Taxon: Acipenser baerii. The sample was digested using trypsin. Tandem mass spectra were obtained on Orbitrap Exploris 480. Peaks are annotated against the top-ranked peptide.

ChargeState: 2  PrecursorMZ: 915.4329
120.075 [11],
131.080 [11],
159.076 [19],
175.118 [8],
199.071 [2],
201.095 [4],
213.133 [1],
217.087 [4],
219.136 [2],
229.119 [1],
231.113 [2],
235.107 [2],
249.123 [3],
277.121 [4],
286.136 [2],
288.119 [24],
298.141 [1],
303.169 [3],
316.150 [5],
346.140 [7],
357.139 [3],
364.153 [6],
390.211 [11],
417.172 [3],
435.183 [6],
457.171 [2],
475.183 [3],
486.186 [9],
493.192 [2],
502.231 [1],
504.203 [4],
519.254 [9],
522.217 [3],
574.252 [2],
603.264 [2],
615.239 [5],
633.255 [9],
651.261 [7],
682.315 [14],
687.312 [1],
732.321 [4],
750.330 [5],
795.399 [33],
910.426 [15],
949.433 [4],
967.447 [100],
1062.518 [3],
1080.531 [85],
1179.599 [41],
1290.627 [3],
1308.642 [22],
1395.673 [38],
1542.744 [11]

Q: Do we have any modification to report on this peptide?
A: No, none to report.

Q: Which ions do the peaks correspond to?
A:
175.118,y1
390.211,y3
519.254,y4
682.315,y5
795.399,y6
910.426,y7
967.447,y8
1080.531,y9
1179.599,y10
1308.642,y11
1395.673,y12
1542.744,y13
159.076,b2
288.119,b3
435.183,b4
522.217,b5
651.261,b6
750.330,b7
502.231,y4-NH3
949.433,y8-H2O
1062.518,y9-H2O
1290.627,y11-H2O
417.172,b4-H2O
504.203,b5-H2O
633.255,b6-H2O
732.321,b7-H2O
131.080,a2
229.119,EV internal
235.107,FS internal
298.141,SEV-H2O internal
316.150,SEV internal
346.140,EFS-H2O internal
364.153,EFS internal
493.192,EFSE internal

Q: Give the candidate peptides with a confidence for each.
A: SAEFSEVLGDLYESQR
Confidence: 0.99
Competing matches: n/a

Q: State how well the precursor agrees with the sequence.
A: Error +1.8 ppm vs. calculated m/z 915.4312.

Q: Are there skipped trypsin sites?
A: There are none.

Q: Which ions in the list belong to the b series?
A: b2, b3, b4, b5, b6 and b7.

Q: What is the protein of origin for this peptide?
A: Galectin-3-binding protein (EOD39_0064, A0A444UQF0, Acipenser ruthenus), residues 142 to 157 (not unique: other genes encoding it, 3).